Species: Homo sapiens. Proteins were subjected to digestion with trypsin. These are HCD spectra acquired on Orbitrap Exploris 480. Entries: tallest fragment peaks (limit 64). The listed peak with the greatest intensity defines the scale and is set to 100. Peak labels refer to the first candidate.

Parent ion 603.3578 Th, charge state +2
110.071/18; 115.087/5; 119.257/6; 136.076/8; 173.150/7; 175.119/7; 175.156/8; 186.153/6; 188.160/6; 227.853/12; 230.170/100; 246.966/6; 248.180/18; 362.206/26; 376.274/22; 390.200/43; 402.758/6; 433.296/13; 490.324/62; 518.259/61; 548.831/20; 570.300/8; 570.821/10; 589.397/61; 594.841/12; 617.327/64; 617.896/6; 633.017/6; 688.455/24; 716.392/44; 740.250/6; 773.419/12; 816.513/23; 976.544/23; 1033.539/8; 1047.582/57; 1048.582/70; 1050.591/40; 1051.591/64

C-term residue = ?
It is lysine (K).

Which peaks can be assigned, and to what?
230.170 = whole tag, 617.327 = b3, 518.259 = b2, 716.392 = b4, 390.200 = b1, 362.206 = a1, 688.455 = y5, 816.513 = y6, 376.274 = y1, 433.296 = y2, 594.841 = p-NH3 2+, 773.419 = b5

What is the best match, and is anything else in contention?
1) (tmt)-C(cam)QVVGGK(tmt) [0.99]

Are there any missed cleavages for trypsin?
Missed cleavages: none.

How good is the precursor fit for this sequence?
The m/z calculates to 603.3575, so the error is +0.6 ppm.

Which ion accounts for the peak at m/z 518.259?
m/z 518.259 = b2; the first 2 residues (CQ), charge 1+.